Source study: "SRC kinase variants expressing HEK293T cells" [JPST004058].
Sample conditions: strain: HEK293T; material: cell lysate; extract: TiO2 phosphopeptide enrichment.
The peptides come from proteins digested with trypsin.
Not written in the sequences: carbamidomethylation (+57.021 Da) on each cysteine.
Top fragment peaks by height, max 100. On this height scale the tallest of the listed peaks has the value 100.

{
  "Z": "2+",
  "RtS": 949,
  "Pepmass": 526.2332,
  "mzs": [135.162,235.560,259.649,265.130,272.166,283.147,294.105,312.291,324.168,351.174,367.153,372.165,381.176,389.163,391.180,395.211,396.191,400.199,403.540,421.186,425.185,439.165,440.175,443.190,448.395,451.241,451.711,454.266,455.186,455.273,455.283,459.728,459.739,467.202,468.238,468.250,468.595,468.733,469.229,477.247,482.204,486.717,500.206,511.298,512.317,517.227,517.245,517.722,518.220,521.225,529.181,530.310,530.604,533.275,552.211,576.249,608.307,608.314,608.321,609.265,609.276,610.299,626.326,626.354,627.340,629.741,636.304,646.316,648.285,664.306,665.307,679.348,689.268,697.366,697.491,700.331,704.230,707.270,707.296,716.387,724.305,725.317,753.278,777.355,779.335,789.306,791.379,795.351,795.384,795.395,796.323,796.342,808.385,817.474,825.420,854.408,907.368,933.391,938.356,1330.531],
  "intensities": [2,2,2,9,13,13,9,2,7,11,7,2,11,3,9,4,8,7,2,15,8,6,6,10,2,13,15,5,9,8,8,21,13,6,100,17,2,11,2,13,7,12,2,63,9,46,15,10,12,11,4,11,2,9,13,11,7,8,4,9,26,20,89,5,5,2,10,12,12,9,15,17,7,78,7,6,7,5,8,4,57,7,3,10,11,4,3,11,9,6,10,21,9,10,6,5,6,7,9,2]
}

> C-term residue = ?
Arginine (R)

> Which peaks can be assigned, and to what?
  439.165 y3+ +S(+79.97)PR
  609.276 y5+ +GL
  724.305 y6+ +D
  795.351 y7+ +A
  443.190 b4+
  500.206 b5+ +G
  511.298 y5-H3PO4+
  626.326 y6-H3PO4+
  707.270 y6-NH3+
  697.366 y7-H3PO4+
  389.163 y7-H2O++
  825.420 y8-H3PO4+
  425.185 b4-H2O+
  482.204 b5-H2O+
  477.247 precursor-H3PO4++
  517.227 precursor-H2O++
  517.722 precursor-NH3++
  518.220 precursor-NH3++ M+1

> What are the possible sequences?
- QQADGLS(+79.97)PR (near certain)